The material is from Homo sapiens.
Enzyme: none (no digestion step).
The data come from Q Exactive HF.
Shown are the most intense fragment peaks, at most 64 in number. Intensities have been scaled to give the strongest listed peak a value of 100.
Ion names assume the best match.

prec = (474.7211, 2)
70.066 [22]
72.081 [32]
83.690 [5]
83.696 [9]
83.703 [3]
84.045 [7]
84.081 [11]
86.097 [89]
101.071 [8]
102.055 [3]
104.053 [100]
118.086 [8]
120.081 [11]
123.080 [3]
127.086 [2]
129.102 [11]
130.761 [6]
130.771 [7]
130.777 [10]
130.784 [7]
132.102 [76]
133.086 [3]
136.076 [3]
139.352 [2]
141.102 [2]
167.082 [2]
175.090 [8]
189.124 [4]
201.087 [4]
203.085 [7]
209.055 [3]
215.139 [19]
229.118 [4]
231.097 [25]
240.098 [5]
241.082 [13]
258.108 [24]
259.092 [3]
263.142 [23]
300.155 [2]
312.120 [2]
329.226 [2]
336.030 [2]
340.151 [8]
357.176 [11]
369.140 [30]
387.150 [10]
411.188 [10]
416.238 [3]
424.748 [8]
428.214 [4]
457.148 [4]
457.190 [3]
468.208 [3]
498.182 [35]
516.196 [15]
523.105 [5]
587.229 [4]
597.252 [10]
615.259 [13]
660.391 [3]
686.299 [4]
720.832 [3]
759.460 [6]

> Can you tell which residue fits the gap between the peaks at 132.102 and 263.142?
The match is methionine (M): gap 131.040, residue mass 131.040.

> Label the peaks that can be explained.
132.102: y1 +L
263.142: y2 +M
259.092: b2 +EE
387.150: b3 +Q
516.196: b4 +E
615.259: b5 +V
686.299: b6 +A
241.082: b2-H2O
369.140: b3-H2O
498.182: b4-H2O
597.252: b5-H2O
102.055: a1
231.097: a2
175.090: int(AM-CO)
203.085: int(AM)
229.118: int(EV)
240.098: int(EQ-H2O)
258.108: int(EQ)
300.155: int(EVA)
357.176: int(QEV)
428.214: int(QEVA)
72.081: imm. V
84.045: imm. E-H2O
86.097: imm. L/I
101.071: imm. Q
104.053: imm. M

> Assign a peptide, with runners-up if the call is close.
- EEQEVAML - confident

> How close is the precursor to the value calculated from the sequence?
Computed m/z 474.7208, giving +0.7 ppm error.